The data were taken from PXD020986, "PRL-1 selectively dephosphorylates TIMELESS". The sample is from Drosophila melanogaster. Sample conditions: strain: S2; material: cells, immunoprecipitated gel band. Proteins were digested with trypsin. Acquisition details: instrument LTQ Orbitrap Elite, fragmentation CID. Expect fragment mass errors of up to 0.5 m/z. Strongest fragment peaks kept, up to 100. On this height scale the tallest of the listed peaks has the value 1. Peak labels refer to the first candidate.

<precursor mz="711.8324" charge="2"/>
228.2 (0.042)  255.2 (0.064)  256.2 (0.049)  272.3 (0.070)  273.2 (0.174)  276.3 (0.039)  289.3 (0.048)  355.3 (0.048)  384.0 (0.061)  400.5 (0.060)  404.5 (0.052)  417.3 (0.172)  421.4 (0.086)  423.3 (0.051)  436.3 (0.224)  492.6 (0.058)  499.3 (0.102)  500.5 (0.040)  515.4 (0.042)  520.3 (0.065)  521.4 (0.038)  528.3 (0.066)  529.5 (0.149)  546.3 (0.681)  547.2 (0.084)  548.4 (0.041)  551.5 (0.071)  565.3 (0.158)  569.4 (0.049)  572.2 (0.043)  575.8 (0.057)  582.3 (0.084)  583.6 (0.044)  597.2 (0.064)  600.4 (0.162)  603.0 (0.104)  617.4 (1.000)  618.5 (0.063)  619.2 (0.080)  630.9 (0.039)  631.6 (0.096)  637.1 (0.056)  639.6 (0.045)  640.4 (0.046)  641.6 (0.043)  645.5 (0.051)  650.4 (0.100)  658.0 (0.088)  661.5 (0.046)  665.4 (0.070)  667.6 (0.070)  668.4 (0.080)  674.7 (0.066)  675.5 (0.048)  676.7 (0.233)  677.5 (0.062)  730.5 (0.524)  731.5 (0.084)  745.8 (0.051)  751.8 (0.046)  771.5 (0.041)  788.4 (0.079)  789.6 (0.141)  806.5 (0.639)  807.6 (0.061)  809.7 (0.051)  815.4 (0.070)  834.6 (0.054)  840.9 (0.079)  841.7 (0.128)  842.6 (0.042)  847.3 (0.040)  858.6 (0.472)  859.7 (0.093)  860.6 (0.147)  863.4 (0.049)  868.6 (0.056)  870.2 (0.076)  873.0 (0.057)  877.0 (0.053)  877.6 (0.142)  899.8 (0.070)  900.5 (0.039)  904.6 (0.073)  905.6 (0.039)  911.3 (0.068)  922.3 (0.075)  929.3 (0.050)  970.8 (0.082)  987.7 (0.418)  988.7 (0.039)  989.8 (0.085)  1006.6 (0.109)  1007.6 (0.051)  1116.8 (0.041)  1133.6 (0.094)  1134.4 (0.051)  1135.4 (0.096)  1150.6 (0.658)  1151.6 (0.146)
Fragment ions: 289.3 y2 +NR; 417.3 y3 +K; 546.3 y4 +E; 771.5 y6 +QP; 858.6 y7 +S; 1133.6 y10 +TSS; 565.3 b6; 877.6 b9 +SQP; 1006.6 b10 +E; 529.5 y4-NH3; 859.7 y7 isotope; 1007.6 b10 isotope
Top candidate: MASTSSSQPEKNR
Probability correct: 0.45
Other contenders: anything else (confidence 0.55)
Observed mass: 1421.650 Da